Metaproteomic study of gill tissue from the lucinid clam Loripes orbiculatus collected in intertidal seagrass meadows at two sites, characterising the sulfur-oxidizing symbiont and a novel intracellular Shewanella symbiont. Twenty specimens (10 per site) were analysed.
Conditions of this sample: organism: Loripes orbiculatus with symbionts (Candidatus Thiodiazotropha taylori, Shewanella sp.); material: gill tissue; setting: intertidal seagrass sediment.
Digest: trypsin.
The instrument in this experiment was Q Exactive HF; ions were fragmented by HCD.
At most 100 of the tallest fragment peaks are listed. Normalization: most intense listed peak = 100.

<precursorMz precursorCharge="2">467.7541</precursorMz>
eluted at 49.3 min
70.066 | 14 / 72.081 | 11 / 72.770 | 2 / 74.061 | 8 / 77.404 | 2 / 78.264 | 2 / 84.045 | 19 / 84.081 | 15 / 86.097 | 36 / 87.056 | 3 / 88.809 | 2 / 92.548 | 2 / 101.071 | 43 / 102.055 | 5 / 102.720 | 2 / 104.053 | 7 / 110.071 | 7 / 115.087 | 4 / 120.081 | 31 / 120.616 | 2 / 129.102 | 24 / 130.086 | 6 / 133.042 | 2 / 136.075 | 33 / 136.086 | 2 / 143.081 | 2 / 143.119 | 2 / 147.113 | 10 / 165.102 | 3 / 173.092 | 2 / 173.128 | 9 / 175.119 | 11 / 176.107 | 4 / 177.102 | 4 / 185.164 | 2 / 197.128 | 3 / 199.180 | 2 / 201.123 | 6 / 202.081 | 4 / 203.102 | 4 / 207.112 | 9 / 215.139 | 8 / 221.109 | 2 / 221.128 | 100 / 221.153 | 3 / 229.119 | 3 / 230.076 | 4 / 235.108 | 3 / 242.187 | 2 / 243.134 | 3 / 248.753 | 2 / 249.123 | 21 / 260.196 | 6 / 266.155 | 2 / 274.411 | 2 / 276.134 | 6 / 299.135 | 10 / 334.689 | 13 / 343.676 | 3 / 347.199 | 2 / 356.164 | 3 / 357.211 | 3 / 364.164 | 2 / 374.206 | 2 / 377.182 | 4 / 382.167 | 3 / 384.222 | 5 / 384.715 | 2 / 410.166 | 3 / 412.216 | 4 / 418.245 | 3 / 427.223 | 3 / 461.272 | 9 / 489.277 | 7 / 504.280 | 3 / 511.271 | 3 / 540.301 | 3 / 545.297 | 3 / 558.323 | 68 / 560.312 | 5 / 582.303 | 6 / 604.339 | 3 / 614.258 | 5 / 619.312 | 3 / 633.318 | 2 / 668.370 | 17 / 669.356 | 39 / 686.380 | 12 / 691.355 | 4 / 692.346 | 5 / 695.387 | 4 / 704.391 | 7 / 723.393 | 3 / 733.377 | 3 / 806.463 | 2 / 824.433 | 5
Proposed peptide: TFQPSNLK
Confidence: 0.95
Other candidates: -
Molecular formula: C42H67N11O13
Calculated mass: 933.4920 Da
Mass error: +1.8 ppm
Share of listed intensity explained: 65%
Bonds covered: 5 of 7
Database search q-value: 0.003
Neutral mass: 933.494 Da
Residues whose order the peaks leave open: T1-F2, S5-N6
Fragment ions: Imm-P (70.07); a1 (74.06); Imm-Q-NH3 (84.05); Imm-K-NH3 (84.08); Imm-L/I (86.10); Imm-N (87.06); Imm-Q (101.07); Imm-F (120.08); y1-H2O (129.10); y1-NH3 (130.09); y1 (147.11); int SN (202.08); a2 (221.13); y2-H2O (242.19); b2 (249.12); y2 (260.20); int FQ (276.13); int PSN (299.14); y6-H2O++ (334.69); y3-NH3 (357.21); b3 (377.18); int PSNL (412.22); y4 (461.27); y5 (558.32); y6-H2O (668.37); y6-NH3 (669.36); y6 (686.38)